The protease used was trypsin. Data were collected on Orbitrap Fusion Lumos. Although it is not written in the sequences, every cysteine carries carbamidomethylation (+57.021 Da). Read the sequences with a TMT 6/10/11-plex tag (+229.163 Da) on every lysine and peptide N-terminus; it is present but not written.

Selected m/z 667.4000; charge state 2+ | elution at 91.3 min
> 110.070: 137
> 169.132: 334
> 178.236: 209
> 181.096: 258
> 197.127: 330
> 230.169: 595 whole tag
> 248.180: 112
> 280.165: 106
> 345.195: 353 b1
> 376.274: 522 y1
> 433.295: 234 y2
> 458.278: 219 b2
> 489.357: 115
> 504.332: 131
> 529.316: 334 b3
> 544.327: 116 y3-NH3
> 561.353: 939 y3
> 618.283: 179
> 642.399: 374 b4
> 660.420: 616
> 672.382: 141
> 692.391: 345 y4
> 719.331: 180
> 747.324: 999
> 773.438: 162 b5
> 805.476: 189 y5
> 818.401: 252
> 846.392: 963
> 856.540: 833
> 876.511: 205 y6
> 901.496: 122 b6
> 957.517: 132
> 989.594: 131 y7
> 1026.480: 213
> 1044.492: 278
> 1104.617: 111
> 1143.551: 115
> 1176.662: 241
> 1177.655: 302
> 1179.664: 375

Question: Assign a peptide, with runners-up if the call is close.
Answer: DLALMQGK
Posterior probability: 99%

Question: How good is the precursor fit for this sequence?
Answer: Using the theoretical m/z of 667.3993, one obtains an error of +1.0 ppm.

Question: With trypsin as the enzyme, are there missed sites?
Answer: Zero.

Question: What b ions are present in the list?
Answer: b1, b2, b3, b4, b5 and b6.